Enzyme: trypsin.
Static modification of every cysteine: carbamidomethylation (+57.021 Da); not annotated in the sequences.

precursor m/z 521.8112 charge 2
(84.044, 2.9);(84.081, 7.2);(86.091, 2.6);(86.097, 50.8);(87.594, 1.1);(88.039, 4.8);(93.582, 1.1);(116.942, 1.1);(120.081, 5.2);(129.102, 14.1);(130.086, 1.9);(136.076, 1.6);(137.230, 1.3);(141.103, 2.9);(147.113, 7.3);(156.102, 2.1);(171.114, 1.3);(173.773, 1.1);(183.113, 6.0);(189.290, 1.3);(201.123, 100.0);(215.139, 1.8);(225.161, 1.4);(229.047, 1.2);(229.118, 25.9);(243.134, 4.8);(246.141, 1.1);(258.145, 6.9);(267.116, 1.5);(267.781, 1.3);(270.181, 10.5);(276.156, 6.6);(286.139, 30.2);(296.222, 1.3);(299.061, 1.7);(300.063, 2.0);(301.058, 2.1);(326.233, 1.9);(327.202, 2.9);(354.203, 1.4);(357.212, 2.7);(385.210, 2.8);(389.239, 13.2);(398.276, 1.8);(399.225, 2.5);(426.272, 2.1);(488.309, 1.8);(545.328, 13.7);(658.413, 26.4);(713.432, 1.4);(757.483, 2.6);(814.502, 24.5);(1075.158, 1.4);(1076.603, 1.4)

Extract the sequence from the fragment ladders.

With a charge of 2+, the precursor at m/z 521.8112 amounts to 1041.608 Da as a neutral molecule.

y series, reading in from the C-terminus, initial value water plus a proton (19.018):
y1 147.113: +128.095 = K
y2 276.156: +129.043 = E
y3 389.239: +113.083 = L/I
y4 488.309: +99.070 = V
y5 545.328: +57.019 = G
y6 658.413: +113.085 = L/I
y7 757.483: +99.070 = V
y8 814.502: +57.019 = G
Spacing between the final y ion and MH+: 228.11 = tentatively D + L/I, or E + V, or M + P, order unknown

The b ions, taken from the N-terminus, build up from a proton (1.007):
b2 229.118: +228.111 = tentatively D + L/I, or E + V, or M + P, order unknown
b3 286.139: +57.021 = G
b4 385.210: +99.071 = V

Putting the steps together: {228.111}GVLGVLEK. This is not a full sequence. Any L could be I.

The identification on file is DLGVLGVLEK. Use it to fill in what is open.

228.111: DL, 228.111 by calculation
Peptide mass: 1041.607 Da (calculated).

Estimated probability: 0.99
Matched peaks: 84.044 is imm. E-H2O, 84.081 is imm. K-NH3, 86.097 is imm. L/I, 88.039 is a1, 129.102 is y1-H2O, 130.086 is y1-NH3, 147.113 is y1, 171.114 is internal LG, 201.123 is a2, 215.139 is internal LE-CO, 229.118 is b2, 243.134 is internal LE, 258.145 is a3, 270.181 is internal LGV, 276.156 is y2, 286.139 is b3, 327.202 is internal GVLG, 357.212 is a4, 385.210 is b4, 389.239 is y3, 399.225 is internal GVLE, 488.309 is y4, 545.328 is y5, 658.413 is y6, 757.483 is y7, 814.502 is y8